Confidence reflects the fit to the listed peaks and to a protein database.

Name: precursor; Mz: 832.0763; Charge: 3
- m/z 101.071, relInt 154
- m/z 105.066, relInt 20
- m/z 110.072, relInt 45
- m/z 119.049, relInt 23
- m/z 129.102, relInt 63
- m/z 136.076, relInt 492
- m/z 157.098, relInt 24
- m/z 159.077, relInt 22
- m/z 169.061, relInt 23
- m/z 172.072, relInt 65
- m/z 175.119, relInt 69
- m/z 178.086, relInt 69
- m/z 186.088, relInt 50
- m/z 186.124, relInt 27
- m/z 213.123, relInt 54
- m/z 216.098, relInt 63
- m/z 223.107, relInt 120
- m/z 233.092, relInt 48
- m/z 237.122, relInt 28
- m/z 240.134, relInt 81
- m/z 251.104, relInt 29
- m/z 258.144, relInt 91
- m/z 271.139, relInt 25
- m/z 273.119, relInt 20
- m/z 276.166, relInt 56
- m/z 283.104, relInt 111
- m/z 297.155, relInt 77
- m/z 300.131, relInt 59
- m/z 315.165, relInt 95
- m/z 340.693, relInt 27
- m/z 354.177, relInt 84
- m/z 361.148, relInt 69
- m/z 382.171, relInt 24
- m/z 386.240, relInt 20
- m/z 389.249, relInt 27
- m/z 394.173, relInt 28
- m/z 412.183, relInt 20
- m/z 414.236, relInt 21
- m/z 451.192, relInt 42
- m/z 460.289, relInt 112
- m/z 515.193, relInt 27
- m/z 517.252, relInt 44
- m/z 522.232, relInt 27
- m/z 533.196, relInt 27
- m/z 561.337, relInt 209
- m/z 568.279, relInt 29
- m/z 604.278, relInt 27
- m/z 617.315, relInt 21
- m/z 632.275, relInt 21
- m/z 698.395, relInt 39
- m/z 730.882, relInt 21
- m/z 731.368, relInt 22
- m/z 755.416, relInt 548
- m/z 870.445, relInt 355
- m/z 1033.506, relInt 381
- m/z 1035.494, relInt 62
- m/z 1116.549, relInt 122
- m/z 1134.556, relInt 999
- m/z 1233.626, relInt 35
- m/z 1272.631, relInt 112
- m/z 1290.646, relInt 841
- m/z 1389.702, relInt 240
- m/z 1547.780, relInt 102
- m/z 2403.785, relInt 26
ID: no peptide assigned
Neutral mass: 2493.207 Da

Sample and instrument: Proteins were digested with trypsin. Instrument = Q Exactive HF.